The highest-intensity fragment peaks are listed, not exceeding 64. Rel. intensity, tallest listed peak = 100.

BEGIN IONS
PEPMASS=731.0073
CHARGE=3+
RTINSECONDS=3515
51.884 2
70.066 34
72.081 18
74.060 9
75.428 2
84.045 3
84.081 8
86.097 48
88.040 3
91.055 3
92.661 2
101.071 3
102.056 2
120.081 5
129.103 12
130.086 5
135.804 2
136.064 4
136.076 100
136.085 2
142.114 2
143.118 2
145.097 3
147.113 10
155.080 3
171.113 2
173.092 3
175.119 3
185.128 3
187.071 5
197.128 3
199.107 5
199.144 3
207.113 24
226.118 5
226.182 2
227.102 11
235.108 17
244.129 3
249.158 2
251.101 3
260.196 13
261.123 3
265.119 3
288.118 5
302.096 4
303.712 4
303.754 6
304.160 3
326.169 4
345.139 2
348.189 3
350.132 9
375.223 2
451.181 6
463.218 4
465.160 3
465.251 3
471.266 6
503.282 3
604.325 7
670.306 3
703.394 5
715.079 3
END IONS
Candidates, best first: {"AYLDGEYTADYPEVTQDLK": "almost certain"}
Molecular formula: C98H143N21O36
Theoretical neutral mass: 2190.0005 Da
Error: -0.2 ppm
Matched intensity: 84%
Cleavages seen: 10 of 18
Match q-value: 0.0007
Protein match: Phosphoketolase (FTRO_0080320, A0A3F3H105)
Protein positions: 97-115
Species: Fructobacillus tropaeoli
Observed mass: 2190.000 Da
Specificity: one end was not made by the enzyme
Annotated peaks: 70.066 = imm(P); 72.081 = imm(V); 74.060 = y1^2; 84.045 = imm(E-18); 84.081 = imm(K-17); 86.097 = imm(L/I); 88.040 = imm(D); 101.071 = imm(Q); 102.056 = imm(E); 129.103 = y1-18; 130.086 = y1-17; 136.076 = imm(Y); 145.097 = int(TA-28); 147.113 = y1; 155.080 = int(TA-18); 173.092 = int(TA); 187.071 = int(GE); 199.107 = int(PE-28); 207.113 = a2; 227.102 = int(PE); 235.108 = b2; 260.196 = y2; 261.123 = int(YP); 265.119 = int(YT); 288.118 = int(TAD); 302.096 = int(DGE); 326.169 = int(PEV); 345.139 = int(TQD); 348.189 = b3; 350.132 = int(GEY); 375.223 = y3; 451.181 = int(GEYT); 463.218 = b4; 465.160 = int(DGEY); 465.251 = y8^2; 503.282 = y4; 604.325 = y5; 670.306 = int(PEVTQD); 703.394 = y6

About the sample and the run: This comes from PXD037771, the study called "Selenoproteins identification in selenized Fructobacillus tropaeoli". Sample origin: Fructobacillus tropaeoli. Conditions of this sample: strain: CRL 2034; material: cell-free extract; medium: MRSf; time: 24 h growth; extract: size-exclusion chromatography selenium peak fraction, trypsin digest. The proteins were cleaved with trypsin. Instrument and fragmentation method: Q Exactive HF, HCD.